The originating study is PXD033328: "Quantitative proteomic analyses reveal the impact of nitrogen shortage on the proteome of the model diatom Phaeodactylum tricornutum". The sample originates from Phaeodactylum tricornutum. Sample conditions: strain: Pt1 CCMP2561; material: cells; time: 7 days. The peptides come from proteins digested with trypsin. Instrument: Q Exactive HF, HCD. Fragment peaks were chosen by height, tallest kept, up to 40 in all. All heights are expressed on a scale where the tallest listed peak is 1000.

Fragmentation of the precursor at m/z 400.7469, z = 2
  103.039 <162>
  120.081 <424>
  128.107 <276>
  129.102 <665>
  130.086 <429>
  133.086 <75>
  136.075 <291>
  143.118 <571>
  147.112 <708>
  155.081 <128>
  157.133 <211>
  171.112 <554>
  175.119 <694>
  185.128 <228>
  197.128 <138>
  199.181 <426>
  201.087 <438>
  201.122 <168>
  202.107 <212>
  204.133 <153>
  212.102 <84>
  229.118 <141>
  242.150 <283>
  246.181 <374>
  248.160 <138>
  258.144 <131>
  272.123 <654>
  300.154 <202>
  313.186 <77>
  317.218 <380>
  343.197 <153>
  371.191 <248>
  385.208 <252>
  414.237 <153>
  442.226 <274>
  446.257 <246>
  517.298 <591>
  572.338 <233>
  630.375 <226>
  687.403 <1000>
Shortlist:
- LGLAEAVK (secure)
PTMs: none
Elemental formula: C36H65N9O11
Bonds covered: 7 of 7
Ion assignments: y1-H2O+ at 129.102 | y1-NH3+ at 130.086 | a2+ at 143.118 | y1+ at 147.112 | b2+ at 171.112 | int(GLA) at 242.150 | y2+ at 246.181 | int(AEA) at 272.123 | int(EAV) at 300.154 | y3+ at 317.218 | int(GLAE) at 371.191 | int(LAEA) at 385.208 | y4+ at 446.257 | y5+ at 517.298 | y6+ at 630.375 | y7+ at 687.403